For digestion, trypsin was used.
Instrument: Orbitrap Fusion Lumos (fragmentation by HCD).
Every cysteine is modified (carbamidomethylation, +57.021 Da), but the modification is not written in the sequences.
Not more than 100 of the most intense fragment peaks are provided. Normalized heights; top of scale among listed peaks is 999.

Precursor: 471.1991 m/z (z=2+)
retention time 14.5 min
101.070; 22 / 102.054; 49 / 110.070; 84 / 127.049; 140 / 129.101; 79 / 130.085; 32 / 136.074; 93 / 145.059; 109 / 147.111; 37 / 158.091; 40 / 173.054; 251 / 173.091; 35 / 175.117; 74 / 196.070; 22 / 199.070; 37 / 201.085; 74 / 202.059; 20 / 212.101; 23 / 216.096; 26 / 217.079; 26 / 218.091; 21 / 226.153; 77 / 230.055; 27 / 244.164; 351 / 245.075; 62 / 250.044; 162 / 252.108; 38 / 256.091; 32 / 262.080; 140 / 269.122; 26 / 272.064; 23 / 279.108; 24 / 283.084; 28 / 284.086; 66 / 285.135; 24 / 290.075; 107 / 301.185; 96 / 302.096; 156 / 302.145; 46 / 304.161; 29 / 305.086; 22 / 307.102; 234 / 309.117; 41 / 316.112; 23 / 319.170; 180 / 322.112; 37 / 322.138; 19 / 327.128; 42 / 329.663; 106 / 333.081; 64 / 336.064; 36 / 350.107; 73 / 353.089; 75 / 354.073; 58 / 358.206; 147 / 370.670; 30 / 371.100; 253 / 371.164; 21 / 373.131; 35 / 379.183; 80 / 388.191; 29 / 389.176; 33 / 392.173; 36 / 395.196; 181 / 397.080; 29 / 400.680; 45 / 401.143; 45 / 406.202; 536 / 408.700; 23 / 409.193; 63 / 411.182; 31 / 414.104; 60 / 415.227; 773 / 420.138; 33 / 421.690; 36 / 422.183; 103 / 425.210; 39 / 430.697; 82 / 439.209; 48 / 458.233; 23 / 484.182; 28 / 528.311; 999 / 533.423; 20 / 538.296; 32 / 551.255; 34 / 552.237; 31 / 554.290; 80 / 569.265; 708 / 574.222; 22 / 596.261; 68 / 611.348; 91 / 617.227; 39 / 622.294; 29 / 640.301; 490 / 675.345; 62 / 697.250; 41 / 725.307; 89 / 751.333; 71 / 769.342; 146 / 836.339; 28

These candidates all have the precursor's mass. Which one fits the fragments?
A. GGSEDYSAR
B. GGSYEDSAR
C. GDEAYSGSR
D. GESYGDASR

C

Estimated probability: 99%
Explained peaks:
y1	175.117
y3	319.170
y4	406.202
y5	569.265
y5^2+	285.135
y6	640.301
y7	769.342
b2	173.054
b3	302.096
b4	373.131
y1-17	158.091
y3-17	302.145
y4-18	388.191
y4-17	389.176
y5-18	551.255
y5-17	552.237
y6-18	622.294
y7-18	751.333
b3-18	284.086
a2	145.059
internal DEA	316.112
internal AYS	322.138
Imm-E	102.054
Imm-Y	136.074